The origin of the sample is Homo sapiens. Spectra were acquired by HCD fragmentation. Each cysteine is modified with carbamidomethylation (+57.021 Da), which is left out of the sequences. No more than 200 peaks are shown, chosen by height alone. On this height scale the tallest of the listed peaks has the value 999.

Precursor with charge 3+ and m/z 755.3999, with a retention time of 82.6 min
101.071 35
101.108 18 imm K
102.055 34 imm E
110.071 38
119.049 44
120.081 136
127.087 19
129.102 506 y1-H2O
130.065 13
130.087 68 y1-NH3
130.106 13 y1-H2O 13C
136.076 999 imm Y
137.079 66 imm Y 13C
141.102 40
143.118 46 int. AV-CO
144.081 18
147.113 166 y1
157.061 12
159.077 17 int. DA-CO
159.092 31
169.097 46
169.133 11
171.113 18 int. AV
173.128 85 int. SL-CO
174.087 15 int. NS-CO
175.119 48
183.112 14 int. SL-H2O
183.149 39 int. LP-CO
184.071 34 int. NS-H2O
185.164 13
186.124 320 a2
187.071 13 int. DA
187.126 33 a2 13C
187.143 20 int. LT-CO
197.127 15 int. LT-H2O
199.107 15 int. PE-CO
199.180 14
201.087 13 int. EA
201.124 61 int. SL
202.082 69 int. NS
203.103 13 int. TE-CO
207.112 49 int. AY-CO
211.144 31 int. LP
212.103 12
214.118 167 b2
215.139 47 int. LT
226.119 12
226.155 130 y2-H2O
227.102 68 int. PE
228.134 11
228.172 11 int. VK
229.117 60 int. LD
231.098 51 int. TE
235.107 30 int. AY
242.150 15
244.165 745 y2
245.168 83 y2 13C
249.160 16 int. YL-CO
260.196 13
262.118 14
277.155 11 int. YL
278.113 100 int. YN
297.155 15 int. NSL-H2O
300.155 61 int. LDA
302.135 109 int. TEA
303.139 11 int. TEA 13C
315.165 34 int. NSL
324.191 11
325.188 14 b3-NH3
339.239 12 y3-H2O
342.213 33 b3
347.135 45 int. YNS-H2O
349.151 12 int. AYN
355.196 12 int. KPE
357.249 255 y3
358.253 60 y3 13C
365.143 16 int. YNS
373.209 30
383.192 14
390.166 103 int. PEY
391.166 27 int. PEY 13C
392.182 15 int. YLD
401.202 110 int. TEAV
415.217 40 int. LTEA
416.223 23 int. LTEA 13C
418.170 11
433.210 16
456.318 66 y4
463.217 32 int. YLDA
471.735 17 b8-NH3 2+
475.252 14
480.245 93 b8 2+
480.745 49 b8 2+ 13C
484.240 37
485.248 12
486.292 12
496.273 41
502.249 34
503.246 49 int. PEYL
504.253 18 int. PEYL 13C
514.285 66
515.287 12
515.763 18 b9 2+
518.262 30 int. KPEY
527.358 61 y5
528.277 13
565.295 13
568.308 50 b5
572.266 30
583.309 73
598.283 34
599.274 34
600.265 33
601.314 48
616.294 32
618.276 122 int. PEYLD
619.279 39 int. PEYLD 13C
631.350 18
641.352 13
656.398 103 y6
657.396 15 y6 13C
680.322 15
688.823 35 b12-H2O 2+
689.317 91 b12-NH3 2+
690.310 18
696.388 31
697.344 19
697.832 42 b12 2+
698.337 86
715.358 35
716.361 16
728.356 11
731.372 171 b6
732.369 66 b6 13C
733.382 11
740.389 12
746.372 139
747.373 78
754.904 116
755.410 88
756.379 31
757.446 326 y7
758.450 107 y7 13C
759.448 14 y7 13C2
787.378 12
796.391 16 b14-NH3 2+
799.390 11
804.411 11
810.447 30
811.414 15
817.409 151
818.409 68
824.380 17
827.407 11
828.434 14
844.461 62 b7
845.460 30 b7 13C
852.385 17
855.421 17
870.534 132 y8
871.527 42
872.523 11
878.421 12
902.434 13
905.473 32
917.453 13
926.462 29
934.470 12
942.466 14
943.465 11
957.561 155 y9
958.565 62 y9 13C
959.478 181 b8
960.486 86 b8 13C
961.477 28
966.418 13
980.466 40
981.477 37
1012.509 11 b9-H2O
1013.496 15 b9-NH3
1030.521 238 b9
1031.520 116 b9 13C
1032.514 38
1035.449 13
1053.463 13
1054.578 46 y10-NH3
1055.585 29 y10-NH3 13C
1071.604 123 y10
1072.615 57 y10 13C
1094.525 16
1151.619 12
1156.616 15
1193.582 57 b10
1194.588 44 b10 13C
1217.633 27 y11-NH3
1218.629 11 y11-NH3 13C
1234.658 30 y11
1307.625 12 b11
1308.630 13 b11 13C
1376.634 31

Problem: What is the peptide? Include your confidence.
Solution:
1. NVKPEYLDAYNSLTEAVLPK (confidence 0.99)

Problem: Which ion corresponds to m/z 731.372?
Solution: The ion b6 gives the peak at m/z 731.372; it corresponds to the first 6 residues (NVKPEY), charge 1+.

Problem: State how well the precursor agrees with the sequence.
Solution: Theoretical m/z = 755.3985, thus error = +1.9 ppm.

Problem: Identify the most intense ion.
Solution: mz=136.076; ion=imm Y; description=the immonium ion of tyrosine

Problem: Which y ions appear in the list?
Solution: y1, y2, y3, y4, y5, y6, y7, y8, y9, y10 and y11.